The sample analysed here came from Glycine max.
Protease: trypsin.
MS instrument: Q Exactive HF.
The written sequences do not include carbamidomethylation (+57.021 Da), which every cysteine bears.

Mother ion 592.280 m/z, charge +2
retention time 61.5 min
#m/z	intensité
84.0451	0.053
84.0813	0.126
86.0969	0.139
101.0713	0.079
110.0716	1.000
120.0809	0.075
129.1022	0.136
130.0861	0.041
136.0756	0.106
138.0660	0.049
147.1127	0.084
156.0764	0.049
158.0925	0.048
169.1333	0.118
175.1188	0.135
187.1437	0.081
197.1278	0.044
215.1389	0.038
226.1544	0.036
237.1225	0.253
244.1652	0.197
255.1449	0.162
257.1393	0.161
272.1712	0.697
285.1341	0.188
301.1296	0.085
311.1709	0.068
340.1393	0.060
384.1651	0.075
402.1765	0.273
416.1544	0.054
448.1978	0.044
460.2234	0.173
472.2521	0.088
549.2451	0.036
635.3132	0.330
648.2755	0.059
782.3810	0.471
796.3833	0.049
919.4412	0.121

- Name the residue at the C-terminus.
  Arginine (R)

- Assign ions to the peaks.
  y1 +R 175.1188, y2 +P 272.1712, y4 +AE 472.2521, y5 +Y 635.3132, y6 +F 782.3810, y7 +H 919.4412, y7^2+ 460.2234, b3 +TYH 402.1765, b4 +F 549.2451, y1-17 158.0925, y2-17 255.1449, b3-18 384.1651, a2 237.1225, internal-HF-28 257.1393, internal-HF 285.1341, internal-YH 301.1296, internal-YHF 448.1978, E-18 immonium 84.0451, H immonium 110.0716, F immonium 120.0809, Y immonium 136.0756

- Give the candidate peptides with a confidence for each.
  * TYHFYAEPR [0.99]

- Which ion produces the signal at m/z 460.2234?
  The peak at m/z 460.2234 is the ion y7^2+, which here means the last 7 residues (HFYAEPR), charge 2+.

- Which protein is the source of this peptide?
  NAD-dependent epimerase/dehydratase domain-containing protein (LOC100816596, I1L838), residues 343 to 351 (shared; other genes: 2).

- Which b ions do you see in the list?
  b3 and b4.

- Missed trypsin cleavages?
  Count: 0.